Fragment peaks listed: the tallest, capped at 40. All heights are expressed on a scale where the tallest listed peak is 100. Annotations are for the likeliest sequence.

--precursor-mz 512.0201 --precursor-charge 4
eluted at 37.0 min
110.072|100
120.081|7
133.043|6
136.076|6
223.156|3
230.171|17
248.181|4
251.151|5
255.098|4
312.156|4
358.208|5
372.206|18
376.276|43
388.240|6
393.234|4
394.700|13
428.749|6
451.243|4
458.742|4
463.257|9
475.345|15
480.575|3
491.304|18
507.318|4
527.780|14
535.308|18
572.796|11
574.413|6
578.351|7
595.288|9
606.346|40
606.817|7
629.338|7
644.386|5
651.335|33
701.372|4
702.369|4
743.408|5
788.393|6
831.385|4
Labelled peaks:
376.276	y1
491.304	y2
651.335	y3
788.393	y4
394.700	y4^2
451.243	y5^2
572.796	b8^2
629.338	b9^2
606.817	y8-H2O^2
223.156	internal-HL-CO
251.151	internal-HL
110.072	imm. H
120.081	imm. F
133.043	imm. C(cam)
230.171	whole tag
Likeliest peptide: [TMT6plex]-ETFAHLSELHC[Carbamidomethyl]DK[TMT6plex]
Assignment confidence: 90%
Molecular formula: C84[13C]8H143N21[15N]2O27S
Calculated monoisotopic mass: 2044.0454 Da
Precursor mass error: +2.9 ppm
Explained intensity: 58%
Bond coverage: 5 of 12
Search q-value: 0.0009
Observed mass: 2044.051 Da
Order not shown by the fragments: E1-E8

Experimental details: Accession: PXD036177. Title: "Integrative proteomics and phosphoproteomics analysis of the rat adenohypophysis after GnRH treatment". The sample under study is from Rattus norvegicus. Sample conditions: material: adenohypophysis; multiplexed conditions: negative control and GnRH (gonadorelin) treated. Digest: trypsin. Instrument = Q Exactive HF; fragmentation = HCD.